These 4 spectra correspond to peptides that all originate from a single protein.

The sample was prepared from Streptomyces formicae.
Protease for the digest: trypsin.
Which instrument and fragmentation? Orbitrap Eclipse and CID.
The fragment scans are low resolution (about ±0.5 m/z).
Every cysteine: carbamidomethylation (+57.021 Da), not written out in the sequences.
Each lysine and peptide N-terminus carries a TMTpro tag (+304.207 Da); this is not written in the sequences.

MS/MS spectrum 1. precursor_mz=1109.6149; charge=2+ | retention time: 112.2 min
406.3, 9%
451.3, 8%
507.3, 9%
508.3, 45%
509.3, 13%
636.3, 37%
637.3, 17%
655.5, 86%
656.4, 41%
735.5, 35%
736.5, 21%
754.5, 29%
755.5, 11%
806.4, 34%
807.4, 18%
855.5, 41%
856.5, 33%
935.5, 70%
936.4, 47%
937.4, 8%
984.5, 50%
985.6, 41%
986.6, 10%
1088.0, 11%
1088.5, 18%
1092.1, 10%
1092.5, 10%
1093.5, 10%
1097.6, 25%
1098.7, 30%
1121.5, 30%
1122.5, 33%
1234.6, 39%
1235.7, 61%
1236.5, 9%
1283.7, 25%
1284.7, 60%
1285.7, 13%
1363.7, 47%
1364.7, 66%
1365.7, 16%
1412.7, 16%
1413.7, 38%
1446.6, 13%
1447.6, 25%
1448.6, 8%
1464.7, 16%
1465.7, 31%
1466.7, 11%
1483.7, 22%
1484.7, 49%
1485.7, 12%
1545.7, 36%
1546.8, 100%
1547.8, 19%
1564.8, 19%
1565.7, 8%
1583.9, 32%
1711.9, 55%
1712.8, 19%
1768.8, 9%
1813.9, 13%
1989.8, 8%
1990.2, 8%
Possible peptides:
1. TTEVAEWLETVFGK (prob. 99%)
Peaks accounted for:
451.3 y1
508.3 y2
655.5 y3
754.5 y4
855.5 y5
984.5 y6
1097.6 y7
1283.7 y8
1412.7 y9
1483.7 y10
1711.9 y12
406.3 b1
507.3 b2
636.3 b3
735.5 b4
806.4 b5
935.5 b6
1121.5 b7
1234.6 b8
1363.7 b9
1464.7 b10
1564.8 y11-H2O
1446.6 b10-H2O
1545.7 b11-H2O
509.3 y2 13C
656.4 y3 13C
755.5 y4 13C
807.4 b5 13C
936.4 b6 13C
1712.8 y12 13C

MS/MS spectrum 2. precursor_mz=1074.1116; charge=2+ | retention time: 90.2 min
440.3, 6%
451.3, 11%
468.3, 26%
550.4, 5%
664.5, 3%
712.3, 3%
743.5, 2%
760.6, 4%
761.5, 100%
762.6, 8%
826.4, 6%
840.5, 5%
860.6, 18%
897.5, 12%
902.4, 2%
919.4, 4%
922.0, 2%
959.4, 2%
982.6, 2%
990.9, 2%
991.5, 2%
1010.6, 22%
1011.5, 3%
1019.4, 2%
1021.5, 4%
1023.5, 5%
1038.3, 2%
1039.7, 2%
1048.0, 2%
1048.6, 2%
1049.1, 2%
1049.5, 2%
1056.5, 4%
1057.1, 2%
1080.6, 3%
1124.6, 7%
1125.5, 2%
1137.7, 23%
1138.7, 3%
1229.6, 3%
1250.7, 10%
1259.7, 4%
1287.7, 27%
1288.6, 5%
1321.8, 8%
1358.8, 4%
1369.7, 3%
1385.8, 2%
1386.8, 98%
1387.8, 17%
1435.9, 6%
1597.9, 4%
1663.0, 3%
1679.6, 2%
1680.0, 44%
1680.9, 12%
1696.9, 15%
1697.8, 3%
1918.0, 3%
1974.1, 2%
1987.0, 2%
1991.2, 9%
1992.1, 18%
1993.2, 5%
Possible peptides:
1. YPFNALGGYVPNVK (prob. 99%)
Peaks accounted for:
451.3 y1
550.4 y2
664.5 y3
761.5 y4
860.6 y5
1023.5 y6
1080.6 y7
1137.7 y8
1250.7 y9
1321.8 y10
1435.9 y11
1680.0 y13
840.5 y13^2
468.3 b1
712.3 b3
826.4 b4
897.5 b5
1010.6 b6
1124.6 b8
1287.7 b9
1386.8 b10
1597.9 b12
1696.9 b13
743.5 y4-H2O
1663.0 y13-NH3
1049.5 b7-H2O
1369.7 b10-NH3
440.3 a1
982.6 a6
1039.7 a7
1259.7 a9
1358.8 a10
762.6 y4 13C
1011.5 b6 13C
1125.5 b8 13C
1138.7 y8 13C
1288.6 b9 13C
1387.8 b10 13C
1680.9 y13 13C
1697.8 b13 13C

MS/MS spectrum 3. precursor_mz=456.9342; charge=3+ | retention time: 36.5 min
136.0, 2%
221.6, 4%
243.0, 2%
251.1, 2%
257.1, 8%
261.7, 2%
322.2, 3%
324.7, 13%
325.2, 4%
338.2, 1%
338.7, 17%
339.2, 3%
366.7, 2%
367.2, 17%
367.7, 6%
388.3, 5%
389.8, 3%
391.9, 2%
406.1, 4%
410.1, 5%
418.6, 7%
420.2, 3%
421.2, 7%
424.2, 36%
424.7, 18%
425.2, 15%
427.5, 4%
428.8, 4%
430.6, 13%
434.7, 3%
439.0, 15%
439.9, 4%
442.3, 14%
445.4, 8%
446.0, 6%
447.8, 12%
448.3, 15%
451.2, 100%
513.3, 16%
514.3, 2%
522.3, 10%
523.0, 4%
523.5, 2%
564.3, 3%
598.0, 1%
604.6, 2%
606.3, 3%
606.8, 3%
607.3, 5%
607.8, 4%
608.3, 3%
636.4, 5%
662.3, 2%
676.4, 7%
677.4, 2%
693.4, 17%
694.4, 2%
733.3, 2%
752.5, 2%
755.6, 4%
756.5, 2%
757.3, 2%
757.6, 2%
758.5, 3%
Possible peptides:
1. HAYGNAK (prob. 99%)
Peaks accounted for:
522.3 y2
636.4 y3
693.4 y4
428.8 y5^2
442.3 b1
221.6 b1^2
513.3 b2
257.1 b2^2
676.4 b3
367.2 b4^2
424.2 b5^2
338.7 b3^2 or y4-NH3^2
514.3 b2 13C
677.4 b3 13C
694.4 y4 13C

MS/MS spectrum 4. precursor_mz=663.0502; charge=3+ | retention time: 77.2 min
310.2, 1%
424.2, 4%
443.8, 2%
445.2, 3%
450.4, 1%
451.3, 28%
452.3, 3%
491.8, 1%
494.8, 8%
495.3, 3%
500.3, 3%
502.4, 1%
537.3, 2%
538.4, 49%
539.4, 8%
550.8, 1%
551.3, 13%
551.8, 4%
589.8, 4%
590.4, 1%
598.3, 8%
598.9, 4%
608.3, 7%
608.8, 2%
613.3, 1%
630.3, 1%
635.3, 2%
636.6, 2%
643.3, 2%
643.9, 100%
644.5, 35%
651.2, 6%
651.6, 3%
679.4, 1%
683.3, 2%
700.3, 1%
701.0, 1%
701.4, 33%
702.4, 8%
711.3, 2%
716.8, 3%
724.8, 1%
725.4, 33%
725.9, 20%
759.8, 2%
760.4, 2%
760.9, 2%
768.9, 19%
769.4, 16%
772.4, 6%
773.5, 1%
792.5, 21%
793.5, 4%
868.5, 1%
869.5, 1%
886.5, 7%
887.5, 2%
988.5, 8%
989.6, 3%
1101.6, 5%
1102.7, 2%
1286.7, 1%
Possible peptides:
1. TESGLPVLNAYSK (prob. 99%)
Peaks accounted for:
451.3 y1
538.4 y2
701.4 y3
772.4 y4
886.5 y5
443.8 y5^2
500.3 y6^2
598.3 y8^2
679.4 b4
792.5 b5
445.2 b6^2
988.5 b7
494.8 b7^2
1101.6 b8
551.3 b8^2
608.3 b9^2
1286.7 b10
643.9 b10^2
725.4 b11^2
768.9 b12^2
452.3 y1 13C
539.4 y2 13C
702.4 y3 13C
773.5 y4 13C
793.5 b5 13C
887.5 y5 13C
989.6 b7 13C
1102.7 b8 13C

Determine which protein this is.
Aminopeptidase N (KY5_7107c, A0A291QL00).

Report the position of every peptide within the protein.
TESGLPVLNAYSK (233-245), TTEVAEWLETVFGK (261-274), YPFNALGGYVPNVK (275-288), HAYGNAK (425-431).

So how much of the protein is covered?
Of the 505 residues in the protein, the peptides cover 48, or 10%.